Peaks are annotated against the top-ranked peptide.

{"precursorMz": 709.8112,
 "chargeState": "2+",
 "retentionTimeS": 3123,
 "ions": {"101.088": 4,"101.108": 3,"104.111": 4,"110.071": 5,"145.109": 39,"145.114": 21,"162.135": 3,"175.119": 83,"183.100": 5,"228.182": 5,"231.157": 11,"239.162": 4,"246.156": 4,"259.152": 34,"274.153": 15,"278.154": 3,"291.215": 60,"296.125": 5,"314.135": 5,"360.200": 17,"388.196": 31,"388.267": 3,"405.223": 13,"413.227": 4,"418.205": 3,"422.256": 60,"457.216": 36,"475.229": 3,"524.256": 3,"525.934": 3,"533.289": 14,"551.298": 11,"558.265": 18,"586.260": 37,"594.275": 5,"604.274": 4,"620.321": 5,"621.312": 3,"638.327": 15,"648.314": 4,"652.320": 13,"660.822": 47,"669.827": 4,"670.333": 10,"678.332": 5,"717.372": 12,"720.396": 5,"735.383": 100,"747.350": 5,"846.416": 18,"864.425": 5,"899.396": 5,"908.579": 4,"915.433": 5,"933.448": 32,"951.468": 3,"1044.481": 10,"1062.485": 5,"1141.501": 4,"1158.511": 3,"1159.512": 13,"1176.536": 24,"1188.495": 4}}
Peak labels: {"y1": 291.22, "y2": 422.26, "y3": 551.30, "y4": 638.33, "y5": 735.38, "y6": 864.43, "b1": 259.15, "b2": 388.20, "y3-H2O": 533.29, "y4-H2O": 620.32, "y5-H2O": 717.37, "y6-H2O": 846.42, "y7-H3PO4": 933.45, "y8-H3PO4": 1062.49, "b3-H3PO4": 457.22, "b4-H3PO4": 586.26, "b7-H3PO4": 899.40, "a1": 231.16, "a2": 360.20, "precursor-H3PO4(2+)": 660.82, "internal EPS-H2O": 296.13, "internal EPS": 314.14, "tag ion": 145.11}
Best hit: [+144.1021]-NES[+79.9663]EPSEMK[+144.1021] (confident, 99%)
Modified residues: an iTRAQ 4-plex tag on the N-terminus, phosphorylation on S3 and an iTRAQ 4-plex tag on K9
Theoretical neutral mass: 1417.6040 Da
Error: +2.7 ppm
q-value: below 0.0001
Source protein: Rho GTPase-activating protein 32 (Arhgap32, Q811P8)
Residues: 680-688

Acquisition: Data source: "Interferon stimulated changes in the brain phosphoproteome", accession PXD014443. Sample species: Mus musculus. Sample details: material: primary astrocytes; extract: singly phosphorylated peptides; fraction: 2. The sample was digested using trypsin. The peptides were measured on Q Exactive.